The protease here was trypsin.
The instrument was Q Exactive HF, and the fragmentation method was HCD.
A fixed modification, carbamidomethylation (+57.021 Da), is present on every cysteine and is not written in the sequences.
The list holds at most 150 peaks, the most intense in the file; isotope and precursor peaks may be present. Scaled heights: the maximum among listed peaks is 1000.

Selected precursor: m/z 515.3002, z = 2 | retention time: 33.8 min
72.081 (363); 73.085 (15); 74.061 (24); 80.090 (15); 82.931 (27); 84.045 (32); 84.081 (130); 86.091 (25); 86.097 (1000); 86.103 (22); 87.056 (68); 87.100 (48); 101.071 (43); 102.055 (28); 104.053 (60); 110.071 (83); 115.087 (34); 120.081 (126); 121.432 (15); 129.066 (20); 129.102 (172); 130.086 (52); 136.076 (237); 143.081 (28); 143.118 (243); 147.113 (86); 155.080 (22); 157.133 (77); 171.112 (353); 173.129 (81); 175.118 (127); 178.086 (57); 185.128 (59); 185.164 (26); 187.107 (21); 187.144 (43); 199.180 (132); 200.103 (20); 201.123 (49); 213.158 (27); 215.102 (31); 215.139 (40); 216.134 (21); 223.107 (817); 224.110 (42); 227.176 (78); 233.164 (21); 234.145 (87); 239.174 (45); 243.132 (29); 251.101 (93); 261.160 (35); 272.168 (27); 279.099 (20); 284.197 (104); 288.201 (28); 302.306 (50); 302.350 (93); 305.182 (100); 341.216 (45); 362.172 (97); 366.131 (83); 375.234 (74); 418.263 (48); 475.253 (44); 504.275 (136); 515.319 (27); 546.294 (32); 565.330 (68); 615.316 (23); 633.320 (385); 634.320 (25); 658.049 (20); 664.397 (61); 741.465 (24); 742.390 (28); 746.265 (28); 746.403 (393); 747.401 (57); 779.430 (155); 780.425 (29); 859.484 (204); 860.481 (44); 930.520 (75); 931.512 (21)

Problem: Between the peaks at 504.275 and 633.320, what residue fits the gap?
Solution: Spacing 129.045 -> glutamate (E), residue mass 129.043.

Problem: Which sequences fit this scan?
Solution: VAILEESLR - 0.99

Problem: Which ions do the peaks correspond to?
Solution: 175.118: y1, 288.201: y2, 375.234: y3, 504.275: y4, 633.320: y5, 746.403: y6, 859.484: y7, 930.520: y8, 171.112: b2, 284.197: b3, 742.390: b7, 143.118: a2, 157.133: int(AI-28), 173.129: int(SL-28), 185.128: int(AI), 199.180: int(IL-28), 201.123: int(SL), 215.139: int(LE-28), 227.176: int(IL), 243.132: int(LE), 72.081: imm. V, 84.045: imm. E-18, 86.097: imm. L/I, 102.055: imm. E, 73.085: imm. V+i, 87.100: imm. L/I+i, 634.320: y5+i, 747.401: y6+i, 860.481: y7+i